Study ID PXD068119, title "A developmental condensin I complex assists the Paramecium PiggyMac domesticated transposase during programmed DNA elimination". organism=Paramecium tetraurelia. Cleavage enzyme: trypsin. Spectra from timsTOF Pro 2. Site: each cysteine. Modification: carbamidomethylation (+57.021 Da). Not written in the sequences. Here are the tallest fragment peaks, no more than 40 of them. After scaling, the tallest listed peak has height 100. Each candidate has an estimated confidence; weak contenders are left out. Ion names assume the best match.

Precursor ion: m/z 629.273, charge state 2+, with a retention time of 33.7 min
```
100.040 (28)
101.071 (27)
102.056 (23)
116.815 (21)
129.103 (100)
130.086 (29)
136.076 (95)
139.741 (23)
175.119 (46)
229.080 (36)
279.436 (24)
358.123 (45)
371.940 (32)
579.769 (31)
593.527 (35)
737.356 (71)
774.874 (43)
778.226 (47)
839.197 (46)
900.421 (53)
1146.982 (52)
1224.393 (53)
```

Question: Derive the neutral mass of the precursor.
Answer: 1256.531 Da, found by subtracting 1.00728 from the m/z and multiplying the difference by 2.

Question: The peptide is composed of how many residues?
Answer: It has 10 residues.

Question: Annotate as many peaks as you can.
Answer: 175.119 (y1 +R), 737.356 (y6), 900.421 (y7 +Y), 100.040 (b1 +[Acetyl]-G), 229.080 (b2 +E), 358.123 (b3 +E), 102.056 (immonium E), 136.076 (immonium Y)

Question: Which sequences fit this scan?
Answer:
1. [Acetyl]-GEEYGFDKDR | 99%